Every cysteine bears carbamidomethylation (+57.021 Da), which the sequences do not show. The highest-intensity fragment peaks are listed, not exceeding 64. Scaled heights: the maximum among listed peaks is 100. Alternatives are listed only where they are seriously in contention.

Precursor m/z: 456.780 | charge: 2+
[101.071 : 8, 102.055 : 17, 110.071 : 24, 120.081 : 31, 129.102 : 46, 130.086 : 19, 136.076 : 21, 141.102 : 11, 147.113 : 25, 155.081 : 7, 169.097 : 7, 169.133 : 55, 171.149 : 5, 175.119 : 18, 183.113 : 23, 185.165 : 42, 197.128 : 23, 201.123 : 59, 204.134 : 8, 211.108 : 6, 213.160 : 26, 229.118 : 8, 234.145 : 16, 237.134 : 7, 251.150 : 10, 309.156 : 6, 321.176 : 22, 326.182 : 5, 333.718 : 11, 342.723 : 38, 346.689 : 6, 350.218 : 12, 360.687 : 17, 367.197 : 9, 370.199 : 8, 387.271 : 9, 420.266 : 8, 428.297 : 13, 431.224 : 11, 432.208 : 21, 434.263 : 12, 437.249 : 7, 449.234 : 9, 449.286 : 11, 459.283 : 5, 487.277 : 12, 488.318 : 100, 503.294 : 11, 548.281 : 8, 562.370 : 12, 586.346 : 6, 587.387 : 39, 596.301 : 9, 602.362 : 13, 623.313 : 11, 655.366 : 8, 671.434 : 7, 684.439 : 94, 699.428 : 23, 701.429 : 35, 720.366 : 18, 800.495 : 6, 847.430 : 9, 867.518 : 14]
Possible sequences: {"EVPVTIVR": "near certain, 98%"}
PTMs: none
Molecular formula: C41H73N11O12
Calculated monoisotopic mass: 911.5440 Da
Explained intensity: 33%
Bonds covered: 5 of 7
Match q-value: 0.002
Source protein: Obscurin-like protein 1 (OBSL1, O75147)
Protein positions: 1626-1633
Measured neutral mass: 911.545 Da
Residues the ladder does not order: E1-V2, I6-V7
Assigned peaks: a1+ (102.055), y1+ (175.119), a2+ (201.123), b2-H2O+ (211.108), b2+ (229.118), y6-H2O++ (333.718), y6++ (342.723), y3+ (387.271), y4+ (488.318), y5+ (587.387), y6+ (684.439)
Probably mixed in: IVVHLHPAPPNKEPGPFQSSK, 5+, precursor 456.65. Ions: y1+ (147.113), b2+ (213.160), y2+ (234.145), y3+ (321.176), y4+ (449.234), b4+ (449.286), b5+ (562.370), y5+ (596.301), b6+ (699.428), y8+ (847.430), b8+ (867.518)

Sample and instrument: Species of origin: Homo sapiens. Recorded for this sample: material: right atrium biopsy; clinical group: mitral valve regurgitation; fraction: 5. Digest: trypsin. Instrument used: Q Exactive. Fragmentation used: HCD.